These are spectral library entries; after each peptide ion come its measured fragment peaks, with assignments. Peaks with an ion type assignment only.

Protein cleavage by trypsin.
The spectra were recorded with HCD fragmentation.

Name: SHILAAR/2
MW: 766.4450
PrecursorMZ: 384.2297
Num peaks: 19
86.0963 308 imm(L/I)
110.0711 214 imm(H)
112.0864 50 imm(R-17)
158.0923 91 y1-17
175.1188 314 y1
197.1031 198 a2
207.0881 75 b2-18
223.1550 71 HI-28 internal
225.0979 999 b2
227.1760 45 IL internal
229.1290 80 y2-17
251.1496 51 HI internal
300.1660 97 y3-17
317.1928 115 y3
338.1820 122 b3
340.7134 155 y6(2+)
375.7124 61 precursor-17(2+)
430.2760 538 y4
543.3603 840 y5
Certainty: confident

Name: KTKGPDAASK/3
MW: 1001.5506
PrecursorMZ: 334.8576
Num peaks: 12
84.0803 650 imm(K-17)
129.1017 922 y1-18
130.0857 562 y1-17
147.1123 999 y1
180.1006 109 y4-17(2+)
230.1494 126 b2
234.1449 177 y2
385.2199 110 b8(2+)
627.3484 225 b6
670.3855 257 a7
698.3802 153 b7
769.4220 93 b8
Certainty: confident